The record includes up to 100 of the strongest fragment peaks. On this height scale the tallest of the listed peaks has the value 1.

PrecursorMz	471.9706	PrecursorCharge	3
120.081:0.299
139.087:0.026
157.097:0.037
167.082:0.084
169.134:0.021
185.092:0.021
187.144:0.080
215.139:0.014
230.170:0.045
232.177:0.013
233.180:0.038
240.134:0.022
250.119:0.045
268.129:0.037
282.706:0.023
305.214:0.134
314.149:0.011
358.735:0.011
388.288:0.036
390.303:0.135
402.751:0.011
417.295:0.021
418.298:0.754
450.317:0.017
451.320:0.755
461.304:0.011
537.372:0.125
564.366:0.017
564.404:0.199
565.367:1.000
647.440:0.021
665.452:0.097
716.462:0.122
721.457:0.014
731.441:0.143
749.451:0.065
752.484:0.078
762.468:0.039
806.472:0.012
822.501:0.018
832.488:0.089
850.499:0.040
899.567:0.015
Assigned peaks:
ion	m/z
y1 +K[+304.2071]	451.32
y2 +L	564.40
y2²⁺	282.71
y3 +T	665.45
y4 +S	752.48
b1 +[+304.2071]-L	418.30
b2 +F	565.37
b4 +PS	749.45
b5 +T	850.50
y3-H2O	647.44
b4-H2O	731.44
b5-H2O	832.49
a1	390.30
a2	537.37
a4	721.46
a5	822.50
PS-CO internal	157.10
PS-H2O internal	167.08
PS internal	185.09
TL-CO internal	187.14
TL internal	215.14
Imm-F	120.08
tag ion	305.21
Proposed peptides:
1) [+304.2071]-LFPSTLK[+304.2071] | 99%
Theoretical neutral mass: 1412.8888 Da | Cleavages seen: 6 of 6 | From protein: Calreticulin (CALR, A0A9F2WBT7) | Position in protein: 111-117 | Protein's organism: Python bivittatus | Precursor neutral mass: 1412.890 Da | Order not shown by the fragments: none

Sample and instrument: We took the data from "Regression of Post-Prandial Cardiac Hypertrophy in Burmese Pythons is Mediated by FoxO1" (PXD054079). Sample from Python bivittatus. Experimental condition: material: heart ventricle tissue; mixed: pooled feeding timepoints (TMT multiplex). Digested with trypsin. These spectra were measured on Q Exactive HF-X. Note that fragments of known charge are reported as if singly charged.